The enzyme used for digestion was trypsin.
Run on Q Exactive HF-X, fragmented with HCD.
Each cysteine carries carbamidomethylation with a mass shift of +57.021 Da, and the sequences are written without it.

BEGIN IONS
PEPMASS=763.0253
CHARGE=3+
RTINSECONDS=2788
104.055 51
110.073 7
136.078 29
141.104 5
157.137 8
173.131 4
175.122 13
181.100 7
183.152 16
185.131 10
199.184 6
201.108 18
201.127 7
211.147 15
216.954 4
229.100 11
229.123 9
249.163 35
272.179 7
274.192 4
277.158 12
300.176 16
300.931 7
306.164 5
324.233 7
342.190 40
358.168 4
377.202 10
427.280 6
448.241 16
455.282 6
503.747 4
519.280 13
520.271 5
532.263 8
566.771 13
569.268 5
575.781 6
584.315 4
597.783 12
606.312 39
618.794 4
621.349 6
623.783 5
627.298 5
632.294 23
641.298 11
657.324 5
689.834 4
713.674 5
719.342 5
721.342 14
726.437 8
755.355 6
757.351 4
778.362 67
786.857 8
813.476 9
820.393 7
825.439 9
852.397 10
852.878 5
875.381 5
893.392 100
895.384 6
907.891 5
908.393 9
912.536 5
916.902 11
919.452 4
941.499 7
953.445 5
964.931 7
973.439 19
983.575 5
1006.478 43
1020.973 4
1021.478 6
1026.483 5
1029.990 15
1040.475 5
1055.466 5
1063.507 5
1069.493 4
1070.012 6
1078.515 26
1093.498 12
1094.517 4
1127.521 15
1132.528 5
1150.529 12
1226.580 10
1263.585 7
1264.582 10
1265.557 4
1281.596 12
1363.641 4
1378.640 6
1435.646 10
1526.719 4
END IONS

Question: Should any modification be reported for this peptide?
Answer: No modification to report.

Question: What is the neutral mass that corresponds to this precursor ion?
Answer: 2286.054 Da, i.e. (m/z − 1.00728) × 3.

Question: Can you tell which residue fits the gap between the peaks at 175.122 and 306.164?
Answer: The spacing comes out at 131.042. That corresponds to methionine (M), residue mass 131.040.

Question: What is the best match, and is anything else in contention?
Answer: MPLIEMHGNNGSIDGDSAAAMR - firm, 99%

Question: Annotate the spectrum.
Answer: imm. M at 104.055, imm. H at 110.073, int. SI-CO at 173.131, y1 at 175.122, int. PL-CO at 183.152, a2 at 201.108, int. SI at 201.127, int. PL at 211.147, b2 at 229.100, int. ID at 229.123, y2 at 306.164, int. PLI at 324.233, b3 at 342.190, y3 at 377.202, a4 at 427.280, y4 at 448.241, b4 at 455.282, y10++ at 503.747, y5 at 519.280, y12-H2O++ at 566.771, b10++ at 569.268, b5 at 584.315, b11++ at 597.783, y6 at 606.312, y13-H2O++ at 623.783, b12-H2O++ at 632.294, b12++ at 641.298, y21+++ at 719.342, y7 at 721.342, b14++ at 755.355, parent-NH3+++ at 757.351, y8 at 778.362, y16++ at 786.857, y9-H2O at 875.381, y9 at 893.392, y18-H2O++ at 907.891, y18-NH3++ at 908.393, y18++ at 916.902, y19-NH3++ at 964.931, y19++ at 973.439, y10 at 1006.478, y20-H2O++ at 1020.973, y20-NH3++ at 1021.478, y20++ at 1029.990, y21-NH3++ at 1070.012, y21++ at 1078.515, y11 at 1093.498, y12-H2O at 1132.528, y12 at 1150.529, b12-H2O at 1263.585, y13 at 1264.582, b12 at 1281.596, y15 at 1435.646